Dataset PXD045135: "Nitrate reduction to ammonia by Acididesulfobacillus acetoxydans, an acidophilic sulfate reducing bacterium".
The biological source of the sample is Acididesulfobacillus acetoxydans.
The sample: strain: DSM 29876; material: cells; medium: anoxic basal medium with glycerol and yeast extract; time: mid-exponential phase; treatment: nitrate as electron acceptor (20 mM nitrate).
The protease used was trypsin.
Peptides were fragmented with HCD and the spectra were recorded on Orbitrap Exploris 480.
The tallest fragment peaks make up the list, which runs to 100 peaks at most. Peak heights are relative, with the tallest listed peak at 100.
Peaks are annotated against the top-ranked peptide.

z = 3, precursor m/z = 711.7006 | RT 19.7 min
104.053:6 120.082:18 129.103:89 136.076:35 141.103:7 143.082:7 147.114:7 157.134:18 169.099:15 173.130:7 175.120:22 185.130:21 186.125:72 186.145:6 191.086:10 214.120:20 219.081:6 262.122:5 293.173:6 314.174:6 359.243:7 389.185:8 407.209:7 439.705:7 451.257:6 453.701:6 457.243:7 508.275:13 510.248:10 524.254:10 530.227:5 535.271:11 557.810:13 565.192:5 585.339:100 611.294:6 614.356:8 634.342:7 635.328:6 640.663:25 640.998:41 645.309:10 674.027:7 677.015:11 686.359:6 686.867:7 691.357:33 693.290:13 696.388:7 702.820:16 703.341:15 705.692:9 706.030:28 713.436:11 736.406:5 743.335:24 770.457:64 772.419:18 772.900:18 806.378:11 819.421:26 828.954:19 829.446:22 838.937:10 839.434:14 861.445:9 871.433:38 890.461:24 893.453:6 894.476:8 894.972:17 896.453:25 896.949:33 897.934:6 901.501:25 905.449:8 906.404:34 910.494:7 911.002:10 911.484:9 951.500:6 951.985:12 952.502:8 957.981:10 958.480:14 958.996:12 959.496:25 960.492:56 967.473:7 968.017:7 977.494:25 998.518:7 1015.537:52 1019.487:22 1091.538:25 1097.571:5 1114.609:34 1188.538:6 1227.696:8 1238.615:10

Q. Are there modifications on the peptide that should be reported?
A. No, none to report.

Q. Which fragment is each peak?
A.
175.120: y1 +R
359.243: y3 +IA
585.339: y5 +PE
293.173: y5^2
713.436: y6 +K
770.457: y7 +G
901.501: y8 +M
451.257: y8^2
1015.537: y9 +N
508.275: y9^2
1114.609: y10 +V
557.810: y10^2
1227.696: y11 +I
614.356: y11^2
838.937: y15^2
896.453: y16^2 +D
960.492: y17^2 +K
640.663: y17^3
214.120: b2 +NV
457.243: b4 +KD
743.335: b7 +GND
906.404: b8 +Y
453.701: b8^2
1019.487: b9 +I
510.248: b9^2
998.518: y9-NH3
951.985: y17-NH3^2
186.125: a2
705.692: parent-H2O^3
706.030: parent-NH3^3
314.174: internal-EIA
104.053: imm M
136.076: imm Y
640.998: y17^3+i
839.434: y15^2+i
896.949: y16^2+i

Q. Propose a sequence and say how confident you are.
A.
  NVKDGNDYIVNMGKPEIAR (99%)
Probable co-eluting peptide: IAFNSAQGVQTMR (2+, m/z 711.87): b2 185.130, y3 407.209, y4 535.271, y5 634.342, y6 691.357, y7 819.421, y8 890.461, y9 977.494, y10 1091.538